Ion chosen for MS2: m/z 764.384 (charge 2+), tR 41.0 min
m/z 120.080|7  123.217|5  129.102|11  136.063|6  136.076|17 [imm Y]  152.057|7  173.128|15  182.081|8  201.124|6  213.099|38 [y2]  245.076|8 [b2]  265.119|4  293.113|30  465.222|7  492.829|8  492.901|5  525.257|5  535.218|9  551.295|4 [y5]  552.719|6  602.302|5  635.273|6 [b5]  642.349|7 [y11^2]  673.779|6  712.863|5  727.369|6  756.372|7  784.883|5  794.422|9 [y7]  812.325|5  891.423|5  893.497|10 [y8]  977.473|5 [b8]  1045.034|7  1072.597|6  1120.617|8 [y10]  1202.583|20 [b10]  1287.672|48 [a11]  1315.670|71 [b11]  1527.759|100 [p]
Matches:
* DEYNLVRSPQLHG 0.99
Modifications: none | Formula: C66H102N20O22 | Bonds covered: 7 of 12 | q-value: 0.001 | From protein: Neurogenic locus notch homolog protein 1 (NOTCH1, P46531) | Species: Homo sapiens | Precursor neutral mass: 1526.753 Da

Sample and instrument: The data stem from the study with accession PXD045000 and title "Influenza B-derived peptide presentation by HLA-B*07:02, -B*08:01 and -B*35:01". Taxonomy: Homo sapiens. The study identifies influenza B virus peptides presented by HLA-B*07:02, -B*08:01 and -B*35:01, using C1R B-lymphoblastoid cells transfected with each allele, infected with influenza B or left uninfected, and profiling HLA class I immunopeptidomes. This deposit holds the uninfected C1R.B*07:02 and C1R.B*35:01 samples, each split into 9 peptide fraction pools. The sample: strain: C1R.B*35:01; material: B-lymphoblastoid cells; genotype: transfected with HLA-B*35:01; treatment: uninfected; extract: HLA class I peptides immunopurified with W6/32 antibody; fraction: pool 5. The peptides went into the measurement without being digested by a protease. The data come from Q Exactive.